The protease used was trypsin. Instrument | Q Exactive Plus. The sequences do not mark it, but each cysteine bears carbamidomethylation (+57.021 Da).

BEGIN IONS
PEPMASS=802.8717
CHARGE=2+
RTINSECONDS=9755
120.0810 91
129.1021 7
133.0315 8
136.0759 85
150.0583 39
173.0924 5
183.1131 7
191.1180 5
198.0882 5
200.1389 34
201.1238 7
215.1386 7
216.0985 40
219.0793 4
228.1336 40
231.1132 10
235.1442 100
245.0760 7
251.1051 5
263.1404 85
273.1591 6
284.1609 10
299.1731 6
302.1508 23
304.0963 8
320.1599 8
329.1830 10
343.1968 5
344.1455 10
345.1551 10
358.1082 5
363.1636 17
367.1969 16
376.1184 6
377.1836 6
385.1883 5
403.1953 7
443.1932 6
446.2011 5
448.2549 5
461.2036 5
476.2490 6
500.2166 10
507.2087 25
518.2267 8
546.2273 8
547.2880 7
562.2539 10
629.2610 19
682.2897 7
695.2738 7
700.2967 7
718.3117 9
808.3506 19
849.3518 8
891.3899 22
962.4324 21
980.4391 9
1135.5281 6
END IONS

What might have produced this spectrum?
YVEDMGLTAFTNLM
How sure: 0.99
Close rivals: none found

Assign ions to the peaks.
Imm-F (120.0810), Imm-Y (136.0759), y1 (150.0583), internal TA (173.0924), internal TN-H2O (198.0882), internal NL-CO (200.1389), internal LT (215.1386), internal TN (216.0985), internal NL (228.1336), a2 (235.1442), internal ED (245.0760), b2 (263.1404), internal MGL (302.1508), internal DMG (304.0963), internal TAF (320.1599), internal TNL (329.1830), internal GLTA (343.1968), internal VED (344.1455), internal FTN-H2O (345.1551), internal EDM-H2O (358.1082), internal FTN (363.1636), internal EDM (376.1184), y3 (377.1836), y4-NH3 (461.2036), internal FTNL (476.2490), b4 (507.2087), b6 (695.2738), b7 (808.3506), b8-H2O (891.3899), b9-H2O (962.4324), b9 (980.4391)